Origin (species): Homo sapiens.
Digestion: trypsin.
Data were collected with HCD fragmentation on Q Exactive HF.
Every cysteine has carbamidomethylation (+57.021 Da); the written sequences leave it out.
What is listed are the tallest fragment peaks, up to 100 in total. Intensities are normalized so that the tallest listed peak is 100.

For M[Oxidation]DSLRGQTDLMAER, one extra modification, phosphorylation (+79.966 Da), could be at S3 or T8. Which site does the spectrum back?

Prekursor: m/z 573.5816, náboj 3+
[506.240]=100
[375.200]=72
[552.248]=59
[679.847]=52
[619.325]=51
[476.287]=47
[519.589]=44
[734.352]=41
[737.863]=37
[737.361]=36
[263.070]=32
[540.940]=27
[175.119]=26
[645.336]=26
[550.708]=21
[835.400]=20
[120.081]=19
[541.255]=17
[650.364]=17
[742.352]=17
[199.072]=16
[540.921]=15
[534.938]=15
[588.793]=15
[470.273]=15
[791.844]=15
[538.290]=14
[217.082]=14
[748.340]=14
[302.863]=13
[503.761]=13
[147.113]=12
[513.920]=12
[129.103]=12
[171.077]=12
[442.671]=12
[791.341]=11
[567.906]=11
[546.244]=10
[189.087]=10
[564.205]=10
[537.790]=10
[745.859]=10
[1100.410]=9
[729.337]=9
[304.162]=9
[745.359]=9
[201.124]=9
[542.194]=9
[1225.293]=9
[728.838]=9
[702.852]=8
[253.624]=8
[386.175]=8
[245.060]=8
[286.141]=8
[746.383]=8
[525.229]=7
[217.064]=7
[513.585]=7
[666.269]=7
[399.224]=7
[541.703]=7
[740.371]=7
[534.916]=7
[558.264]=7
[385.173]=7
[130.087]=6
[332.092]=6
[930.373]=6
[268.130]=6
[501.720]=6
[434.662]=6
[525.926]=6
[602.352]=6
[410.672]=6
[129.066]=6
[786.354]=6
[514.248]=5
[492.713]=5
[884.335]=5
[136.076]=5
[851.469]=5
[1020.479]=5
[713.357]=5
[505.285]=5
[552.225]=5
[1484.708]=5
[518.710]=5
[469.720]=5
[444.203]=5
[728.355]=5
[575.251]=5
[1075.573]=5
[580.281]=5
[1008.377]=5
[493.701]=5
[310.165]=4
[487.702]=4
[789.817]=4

M[Oxidation]DS[Phospho]LRGQTDLMAER, with S3 as the site. y10(2+) at 588.793, y11(2+) at 645.336 and y7 at 835.400 can be matched with the modification on S3, but not with it on T8.

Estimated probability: 99%
Annotated peaks:
175.119,y1
304.162,y2
375.200,y3
506.240,y4
253.624,y4(2+)
619.325,y5
310.165,y5(2+)
734.352,y6
835.400,y7
1020.479,y9
588.793,y10(2+)
645.336,y11(2+)
728.838,y12(2+)
786.354,y13(2+)
263.070,b2
884.335,b7
442.671,b7(2+)
1100.410,b9
550.708,b9(2+)
580.281,y10-NH3(2+)
679.847,y12-H3PO4(2+)
737.361,y13-H3PO4(2+)
199.072,b2-CH4SO
245.060,b2-H2O
332.092,b3-H3PO4
444.203,b8-H3PO4(2+)
501.720,b9-H3PO4(2+)
541.703,b9-H2O(2+)
542.194,b9-NH3(2+)
558.264,b10-H3PO4(2+)
540.921,prec-H3PO4(3+)
552.248,prec-CH4SO(3+)
567.906,prec-NH3(3+)
189.087,int TD-CO
217.082,int TD
541.255,prec-H3PO4(3+) isotope
729.337,y12(2+) isotope
737.863,y13-H3PO4(2+) isotope